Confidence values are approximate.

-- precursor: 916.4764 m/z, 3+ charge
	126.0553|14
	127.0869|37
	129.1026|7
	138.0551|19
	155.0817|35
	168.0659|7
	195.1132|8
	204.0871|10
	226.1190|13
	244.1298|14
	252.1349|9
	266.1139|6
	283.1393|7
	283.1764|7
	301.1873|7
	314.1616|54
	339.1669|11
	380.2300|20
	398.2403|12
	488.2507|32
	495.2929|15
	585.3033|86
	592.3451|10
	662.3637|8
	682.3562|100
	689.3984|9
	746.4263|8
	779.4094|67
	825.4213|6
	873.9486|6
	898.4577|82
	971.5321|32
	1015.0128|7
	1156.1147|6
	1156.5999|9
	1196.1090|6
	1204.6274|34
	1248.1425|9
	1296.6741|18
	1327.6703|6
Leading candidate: GPPSPPGKPQGPPPQGGNQPQGPPPPPGK selected as M+1
Reliability: high, 90%
PTMs: none
Molecular formula: C123H188N36O36
Theoretical neutral mass: 2745.3987 Da
Explained intensity: 37%
Protein: Basic salivary proline-rich protein 2 (PRB2, P02812)
Stretches of unproven order: G1-P2, P5-K8, P9-G11, P13-Q15, G16-Q19, P20-Q21, P27-K29
Ions assigned:
127.09,a2
129.10,y1-H2O
155.08,b2
252.13,b3
283.14,int(PQG)
283.18,y3-H2O
301.19,y3
339.17,b4
380.23,y4-H2O
398.24,y4
495.29,y5
592.35,y6
689.40,y7
746.43,y8
825.42,y17++
873.95,y18++
971.53,y10
1015.01,y21++
1196.11,y25-NH3++
1204.63,y25++
1248.14,y26++
1296.67,y27++
1327.67,y14

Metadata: Sample: Homo sapiens. Conditions of this sample: material: stimulated saliva; extract: LysC and trypsin digest; method: nano-LC C18 reversed phase, Q Exactive HF, top12 DDA HCD. Fragmentation was carried out by HCD.